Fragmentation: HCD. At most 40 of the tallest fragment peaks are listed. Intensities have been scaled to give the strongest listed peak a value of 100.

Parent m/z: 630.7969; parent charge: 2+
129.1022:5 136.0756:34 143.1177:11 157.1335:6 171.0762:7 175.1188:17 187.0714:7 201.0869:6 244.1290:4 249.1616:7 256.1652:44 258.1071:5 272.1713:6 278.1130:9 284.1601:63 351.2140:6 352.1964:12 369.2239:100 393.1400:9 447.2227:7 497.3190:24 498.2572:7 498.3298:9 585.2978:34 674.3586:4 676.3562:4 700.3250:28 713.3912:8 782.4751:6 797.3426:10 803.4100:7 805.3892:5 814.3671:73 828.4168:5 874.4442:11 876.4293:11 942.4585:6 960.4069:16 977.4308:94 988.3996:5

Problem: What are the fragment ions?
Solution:
175.1188  y1
272.1713  y2
369.2239  y3
585.2978  y5
700.3250  y6
814.3671  y7
977.4308  y8
171.0762  b2
284.1601  b3
447.2227  b4
351.2140  y3-18
352.1964  y3-17
797.3426  y7-17
960.4069  y8-17
256.1652  a3
278.1130  internal YN
393.1400  internal YND
136.0756  immonium Y

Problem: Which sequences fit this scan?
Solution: (ac)-AGLYNDSEPPR (99%)

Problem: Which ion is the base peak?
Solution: Peak m/z 369.2239 -> y3: the last 3 residues (PPR), charge 1+.